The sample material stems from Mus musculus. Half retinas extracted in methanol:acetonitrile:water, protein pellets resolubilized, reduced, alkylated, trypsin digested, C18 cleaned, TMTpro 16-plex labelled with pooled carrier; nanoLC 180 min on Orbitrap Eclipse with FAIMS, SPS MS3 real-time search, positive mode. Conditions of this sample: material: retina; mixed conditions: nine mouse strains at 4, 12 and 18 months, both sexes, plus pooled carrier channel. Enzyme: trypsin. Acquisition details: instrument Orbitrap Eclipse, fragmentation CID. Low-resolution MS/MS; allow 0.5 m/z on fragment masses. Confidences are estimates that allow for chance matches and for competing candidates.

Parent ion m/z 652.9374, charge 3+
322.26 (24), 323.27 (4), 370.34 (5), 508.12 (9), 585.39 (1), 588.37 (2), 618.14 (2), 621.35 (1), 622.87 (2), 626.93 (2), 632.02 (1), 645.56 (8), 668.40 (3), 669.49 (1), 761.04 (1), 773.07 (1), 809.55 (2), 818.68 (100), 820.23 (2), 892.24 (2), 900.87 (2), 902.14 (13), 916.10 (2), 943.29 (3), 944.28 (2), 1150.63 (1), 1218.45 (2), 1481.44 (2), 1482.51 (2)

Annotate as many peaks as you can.
y2 +FR 322.26 | y5 +C(cam)AD 668.40 | y7 +C(cam)D 943.29 | y9 +C(cam)D 1218.45 | b3²⁺ +(tmtpro)-RYD 370.34 | b7²⁺ 645.56 | b10²⁺ +C(cam)AD 818.68 | y4 or b5²⁺ 508.12 | y5 M+1 669.49 | y7 M+1 944.28

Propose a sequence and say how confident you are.
(tmtpro)-RYDC(cam)DC(cam)DC(cam)ADFR
Est. probability: 0.99

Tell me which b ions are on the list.
b3, b7 and b10.

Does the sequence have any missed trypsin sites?
The peptide has 1, after R1.

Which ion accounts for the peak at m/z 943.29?
m/z 943.29 is y7: the last 7 residues (CDCADFR), charge 1+.